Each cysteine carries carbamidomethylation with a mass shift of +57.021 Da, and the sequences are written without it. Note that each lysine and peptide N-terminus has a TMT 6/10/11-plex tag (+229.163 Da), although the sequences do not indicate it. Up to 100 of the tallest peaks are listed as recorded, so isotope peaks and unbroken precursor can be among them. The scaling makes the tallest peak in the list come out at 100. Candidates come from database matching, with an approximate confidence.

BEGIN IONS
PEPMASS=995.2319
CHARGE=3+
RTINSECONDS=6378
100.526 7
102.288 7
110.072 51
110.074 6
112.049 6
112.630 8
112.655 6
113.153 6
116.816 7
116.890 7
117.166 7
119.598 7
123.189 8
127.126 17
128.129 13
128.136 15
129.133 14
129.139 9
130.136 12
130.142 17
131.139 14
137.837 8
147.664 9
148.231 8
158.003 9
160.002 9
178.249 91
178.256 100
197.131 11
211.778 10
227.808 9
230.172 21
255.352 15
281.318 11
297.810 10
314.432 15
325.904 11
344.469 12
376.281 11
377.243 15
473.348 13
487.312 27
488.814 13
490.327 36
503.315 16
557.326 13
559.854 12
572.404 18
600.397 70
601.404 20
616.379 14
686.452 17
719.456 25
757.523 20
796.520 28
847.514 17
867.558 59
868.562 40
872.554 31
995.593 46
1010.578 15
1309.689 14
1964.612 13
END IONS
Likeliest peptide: SLGIPVAHLNPQSLESTYQTIEK, 0.90
Monoisotopic mass: 2982.6432 Da
Precursor error: +10.3 ppm
Share of listed intensity explained: 45%
Bonds covered: 9 of 22
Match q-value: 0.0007
Protein: Periplasmic binding protein (Dhaf_3249, B8G1L5)
Precursor neutral mass: 2982.674 Da
Matched peaks:
600.397 → b4
867.558 → b7
110.072 → immonium H
868.562 → b7 isotope
796.520 → b6
487.312 → b3
719.456 → y4
230.172 → intact tag
601.404 → b4 isotope
572.404 → a4
847.514 → y5
127.126 → tag reporter
130.142 → tag reporter
1010.578 → y6
128.136 → tag reporter
131.139 → tag reporter
129.133 → tag reporter
616.379 → b10²⁺
1309.689 → y9-H2O
128.129 → tag reporter
130.136 → tag reporter
376.281 → y1
129.139 → tag reporter

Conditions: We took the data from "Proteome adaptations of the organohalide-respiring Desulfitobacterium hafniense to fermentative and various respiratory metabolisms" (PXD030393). In terms of species, the sample is from Desulfitobacterium hafniense DCB-2. The sample: strain: DCB-2; material: cells; extract: OFF-Gel peptide fraction; fraction: 05. Peptides were generated by digestion with trypsin. How were the spectra acquired? On Orbitrap Fusion Lumos, using HCD.